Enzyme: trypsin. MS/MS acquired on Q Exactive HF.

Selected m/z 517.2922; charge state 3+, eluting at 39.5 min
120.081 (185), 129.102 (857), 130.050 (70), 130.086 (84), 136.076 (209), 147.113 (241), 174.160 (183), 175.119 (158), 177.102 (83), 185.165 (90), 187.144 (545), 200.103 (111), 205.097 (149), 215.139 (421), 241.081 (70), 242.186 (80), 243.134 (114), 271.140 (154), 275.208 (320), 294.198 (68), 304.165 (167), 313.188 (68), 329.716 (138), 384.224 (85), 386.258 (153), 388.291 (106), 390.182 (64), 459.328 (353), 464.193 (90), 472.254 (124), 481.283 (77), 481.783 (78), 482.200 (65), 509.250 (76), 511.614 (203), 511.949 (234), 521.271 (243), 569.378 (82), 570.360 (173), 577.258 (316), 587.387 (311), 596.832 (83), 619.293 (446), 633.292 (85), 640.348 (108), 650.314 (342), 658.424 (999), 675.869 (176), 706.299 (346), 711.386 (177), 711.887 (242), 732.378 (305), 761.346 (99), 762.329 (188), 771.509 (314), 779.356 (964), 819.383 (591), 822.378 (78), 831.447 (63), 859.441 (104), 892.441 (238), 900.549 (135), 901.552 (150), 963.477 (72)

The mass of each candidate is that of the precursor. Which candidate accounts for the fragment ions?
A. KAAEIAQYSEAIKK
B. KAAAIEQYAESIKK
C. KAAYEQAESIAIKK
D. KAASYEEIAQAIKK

Answer: D

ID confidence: 0.99
Peak identities:
129.102  y1-H2O
130.086  y1-NH3
136.076  imm. Y
147.113  y1
200.103  internal AQ
215.139  internal EI-CO
242.186  internal IK
243.134  internal EI
271.140  internal AQA
275.208  y2
294.198  y5²⁺
313.188  internal IAQ
329.716  y6²⁺
384.224  internal IAQA
386.258  y7²⁺
388.291  y3
390.182  b7²⁺
459.328  y4
511.614  prec-NH3³⁺
511.949  prec-NH3³⁺+i
521.271  b5
570.360  y5-NH3
587.387  y5
596.832  y10²⁺
633.292  b6-NH3
640.348  y11²⁺
650.314  b6
658.424  y6
675.869  y12²⁺
711.386  y13²⁺
711.887  y13²⁺+i
761.346  b7-H2O
762.329  b7-NH3
771.509  y7
779.356  b7
892.441  b8
900.549  y8
901.552  y8+i
963.477  b9